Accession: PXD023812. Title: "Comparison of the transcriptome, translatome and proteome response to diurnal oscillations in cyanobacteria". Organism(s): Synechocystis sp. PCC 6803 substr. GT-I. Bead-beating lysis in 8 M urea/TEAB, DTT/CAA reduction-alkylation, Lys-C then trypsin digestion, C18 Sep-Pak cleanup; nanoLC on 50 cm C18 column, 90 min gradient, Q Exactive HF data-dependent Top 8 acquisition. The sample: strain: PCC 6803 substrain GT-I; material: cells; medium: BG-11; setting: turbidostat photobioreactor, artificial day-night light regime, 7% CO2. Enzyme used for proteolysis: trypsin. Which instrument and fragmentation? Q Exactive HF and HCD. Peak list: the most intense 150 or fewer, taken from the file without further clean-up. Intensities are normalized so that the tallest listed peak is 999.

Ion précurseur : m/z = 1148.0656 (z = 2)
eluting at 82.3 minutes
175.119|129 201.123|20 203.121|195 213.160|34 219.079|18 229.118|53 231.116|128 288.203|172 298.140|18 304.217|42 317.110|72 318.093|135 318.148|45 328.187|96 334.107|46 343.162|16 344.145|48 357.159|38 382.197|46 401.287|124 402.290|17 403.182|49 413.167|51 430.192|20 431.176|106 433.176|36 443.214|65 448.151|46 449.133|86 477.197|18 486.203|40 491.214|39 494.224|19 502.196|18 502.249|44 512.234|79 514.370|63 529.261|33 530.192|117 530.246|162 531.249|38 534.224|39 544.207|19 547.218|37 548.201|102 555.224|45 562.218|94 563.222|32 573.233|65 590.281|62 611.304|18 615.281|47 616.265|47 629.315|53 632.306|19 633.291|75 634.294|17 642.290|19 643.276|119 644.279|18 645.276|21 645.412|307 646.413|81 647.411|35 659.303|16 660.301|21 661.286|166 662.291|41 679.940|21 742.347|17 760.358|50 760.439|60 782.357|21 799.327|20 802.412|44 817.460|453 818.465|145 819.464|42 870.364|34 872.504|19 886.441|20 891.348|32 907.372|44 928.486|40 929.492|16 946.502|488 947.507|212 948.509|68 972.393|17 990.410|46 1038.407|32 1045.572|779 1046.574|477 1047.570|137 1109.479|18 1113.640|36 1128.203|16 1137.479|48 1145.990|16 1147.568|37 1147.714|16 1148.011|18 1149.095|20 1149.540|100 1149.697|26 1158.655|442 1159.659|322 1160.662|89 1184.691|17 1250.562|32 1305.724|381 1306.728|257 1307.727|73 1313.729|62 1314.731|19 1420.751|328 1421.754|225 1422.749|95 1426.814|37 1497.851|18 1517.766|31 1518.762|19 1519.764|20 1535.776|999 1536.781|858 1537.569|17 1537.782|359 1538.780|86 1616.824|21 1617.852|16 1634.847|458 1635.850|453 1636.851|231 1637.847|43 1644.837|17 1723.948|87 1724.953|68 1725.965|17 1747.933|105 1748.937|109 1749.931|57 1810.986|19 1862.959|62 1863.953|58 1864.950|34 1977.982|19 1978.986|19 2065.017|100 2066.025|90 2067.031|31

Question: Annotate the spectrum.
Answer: 175.119: y1 +R, 288.203: y2 +L, 401.287: y3 +I, 514.370: y4 +L, 645.412: y5 +M, 760.439: y6 +D, 817.460: y7 +G, 946.502: y8 +E, 1045.572: y9 +V, 1158.655: y10 +I, 1305.724: y11 +F, 1420.751: y12 +D, 1535.776: y13 +D, 1634.847: y14 +V, 1747.933: y15 +L, 1862.959: y16 +D, 1977.982: y17 +N[Deamidated], 2065.017: y18 +S, 231.116: b2 +VM, 318.148: b3 +S, 433.176: b4 +N[Deamidated], 548.201: b5 +D, 661.286: b6 +L, 760.358: b7 +V, 990.410: b9 +DD, 1137.479: b10 +F, 1250.562: b11 +I, 928.486: y8-H2O, 1517.766: y13-H2O, 1616.824: y14-H2O, 530.192: b5-H2O, 643.276: b6-H2O, 742.347: b7-H2O, 972.393: b9-H2O, 203.121: a2, 633.291: a6, 1109.479: a10, 201.123: int DL-CO, 213.160: int LV, 219.079: int MS, 229.118: int DL, 318.093: int SN[Deamidated]D, 328.187: int DLV, 334.107: int MSN[Deamidated], 344.145: int N[Deamidated]DL, 431.176: int SN[Deamidated]DL, 443.214: int N[Deamidated]DLV, 449.133: int MSN[Deamidated]D, 477.197: int VDDF, 491.214: int DDFI, 402.290: y3 isotope, 634.294: a6 isotope, 644.279: b6-H2O isotope, 646.413: y5 isotope, 647.411: y5 2nd isotope, 662.291: b6 isotope, 818.465: y7 isotope, 819.464: y7 2nd isotope, 929.492: y8-H2O isotope, 947.507: y8 isotope, 948.509: y8 2nd isotope, 1046.574: y9 isotope, 1047.570: y9 2nd isotope, 1159.659: y10 isotope, 1160.662: y10 2nd isotope, 1306.728: y11 isotope, 1307.727: y11 2nd isotope, 1421.754: y12 isotope, 1422.749: y12 2nd isotope, 1518.762: y13-H2O isotope, 1519.764: y13-H2O 2nd isotope, 1536.781: y13 isotope, 1537.782: y13 2nd isotope, 1538.780: y13 3rd isotope, 1635.850: y14 isotope, 1636.851: y14 2nd isotope, 1637.847: y14 3rd isotope, 1748.937: y15 isotope, 1749.931: y15 2nd isotope, 1863.953: y16 isotope, 1864.950: y16 2nd isotope, 1978.986: y17 isotope, 2066.025: y18 isotope, 2067.031: y18 2nd isotope

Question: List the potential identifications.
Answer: VMSN[Deamidated]DLVDDFIVEGDMLILR
Est. probability: 99%

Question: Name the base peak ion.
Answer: The peak at m/z 1535.776 is assigned to y13, which represents the last 13 residues (DDFIVEGDMLILR), charge 1+.